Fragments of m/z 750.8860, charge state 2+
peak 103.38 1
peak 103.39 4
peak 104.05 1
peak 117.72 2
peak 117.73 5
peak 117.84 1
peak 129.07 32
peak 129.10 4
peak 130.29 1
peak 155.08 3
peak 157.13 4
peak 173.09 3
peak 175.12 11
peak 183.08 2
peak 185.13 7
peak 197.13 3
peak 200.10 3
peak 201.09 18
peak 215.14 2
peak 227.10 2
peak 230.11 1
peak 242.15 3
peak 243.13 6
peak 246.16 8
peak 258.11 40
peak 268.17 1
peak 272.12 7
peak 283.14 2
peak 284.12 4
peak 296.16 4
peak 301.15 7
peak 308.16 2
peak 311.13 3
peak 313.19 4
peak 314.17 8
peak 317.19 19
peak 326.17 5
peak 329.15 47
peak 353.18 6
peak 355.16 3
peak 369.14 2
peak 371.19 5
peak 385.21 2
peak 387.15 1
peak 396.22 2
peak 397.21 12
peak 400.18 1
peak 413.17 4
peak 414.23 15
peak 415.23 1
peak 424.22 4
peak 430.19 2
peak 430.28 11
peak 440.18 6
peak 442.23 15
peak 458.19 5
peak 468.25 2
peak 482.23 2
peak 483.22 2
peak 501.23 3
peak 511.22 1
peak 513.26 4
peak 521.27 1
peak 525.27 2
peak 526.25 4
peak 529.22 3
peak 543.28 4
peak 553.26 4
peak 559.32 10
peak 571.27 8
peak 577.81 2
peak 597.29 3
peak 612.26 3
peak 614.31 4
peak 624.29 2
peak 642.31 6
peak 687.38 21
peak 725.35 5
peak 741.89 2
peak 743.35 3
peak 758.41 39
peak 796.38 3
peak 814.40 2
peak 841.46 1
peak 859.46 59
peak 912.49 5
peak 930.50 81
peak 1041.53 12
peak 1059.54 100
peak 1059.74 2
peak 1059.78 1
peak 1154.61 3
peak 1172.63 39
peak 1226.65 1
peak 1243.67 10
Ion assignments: y1+ +R (175.12) | y2+ +A (246.16) | y3+ +A (317.19) | y4+ +I (430.28) | y5+ +E (559.32) | y6+ +Q (687.38) | y7+ +A (758.41) | y8+ +T (859.46) | y9+ +A (930.50) | y10+ +E (1059.54) | y11+ +L (1172.63) | y12+ +A (1243.67) | b2+ +GA (129.07) | b3+ +E (258.11) | b4+ +A (329.15) | b5+ +L (442.23) | b6+ +E (571.27) | b7+ +A (642.31) | b8+ +T (743.35) | b9+ +A (814.40) | y8-H2O+ (841.46) | y9-H2O+ (912.49) | y10-H2O+ (1041.53) | y10-H2O++ (521.27) | y11-H2O+ (1154.61) | y11-H2O++ (577.81) | y12-NH3+ (1226.65) | b4-H2O+ (311.13) | b5-H2O+ (424.22) | b6-H2O+ (553.26) | b7-H2O+ (624.29) | b8-H2O+ (725.35) | b9-H2O+ (796.38) | a3+ (230.11) | a4+ (301.15) | a5+ (414.23) | a6+ (543.28) | a7+ (614.31) | precursor-H2O++ (741.89) | int. AT-H2O (155.08) | int. AL-CO (157.13) | int. AT (173.09) | int. AE-H2O (183.08) | int. AL (185.13) | int. AQ (200.10) | int. AE (201.09) | int. LE-CO (215.14) | int. LE (243.13) | int. AEA (272.12) | int. EAL-H2O (296.16) | int. EAL (314.17) | int. QEI-H2O (353.18) | int. QEI (371.19) | int. AEAL (385.21) | int. TAQE (430.19)
Possible identities:
1. GAEALEATAQEIAAR [99%]
Modified residues: none; Chemical formula: C62H105N19O24; Protein: Short-chain dehydrogenase/reductase SDR (Pden_2349, A1B4J5); Organism: Paracoccus denitrificans; Order not shown by the fragments: G1-A2

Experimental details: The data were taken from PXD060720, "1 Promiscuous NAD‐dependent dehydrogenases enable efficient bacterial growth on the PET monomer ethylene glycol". The sample originates from Paracoccus denitrificans SD1. Conditions of this sample: material: cells. The peptides result from digestion with trypsin. Acquisition: HCD on Orbitrap Exploris 480.